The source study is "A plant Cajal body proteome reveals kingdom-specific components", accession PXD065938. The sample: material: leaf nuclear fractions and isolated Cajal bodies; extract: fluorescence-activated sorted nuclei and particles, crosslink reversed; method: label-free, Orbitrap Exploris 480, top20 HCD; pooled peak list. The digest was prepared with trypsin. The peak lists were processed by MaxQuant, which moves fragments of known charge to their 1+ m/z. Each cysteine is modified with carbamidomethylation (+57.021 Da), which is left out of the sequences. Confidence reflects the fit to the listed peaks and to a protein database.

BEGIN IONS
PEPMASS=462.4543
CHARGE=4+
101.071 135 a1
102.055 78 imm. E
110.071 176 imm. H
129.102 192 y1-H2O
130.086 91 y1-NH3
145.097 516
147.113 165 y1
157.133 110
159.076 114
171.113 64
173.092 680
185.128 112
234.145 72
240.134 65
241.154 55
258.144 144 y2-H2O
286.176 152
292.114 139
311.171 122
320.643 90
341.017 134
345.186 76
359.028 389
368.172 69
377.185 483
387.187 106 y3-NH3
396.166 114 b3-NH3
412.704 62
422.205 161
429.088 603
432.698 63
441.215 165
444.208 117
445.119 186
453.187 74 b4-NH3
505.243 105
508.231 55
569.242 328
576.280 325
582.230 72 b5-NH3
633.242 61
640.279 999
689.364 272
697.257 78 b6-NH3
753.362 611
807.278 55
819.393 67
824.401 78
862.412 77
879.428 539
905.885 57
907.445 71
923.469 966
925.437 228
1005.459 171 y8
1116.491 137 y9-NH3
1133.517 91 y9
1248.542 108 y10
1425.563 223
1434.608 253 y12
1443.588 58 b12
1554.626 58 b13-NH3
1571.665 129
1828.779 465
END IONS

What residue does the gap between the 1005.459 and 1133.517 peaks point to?
For a gap of 128.058, the match is glutamine (Q), with residue mass 128.059.

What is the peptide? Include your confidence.
1. QFHGEDQNRDTDQEK | 99%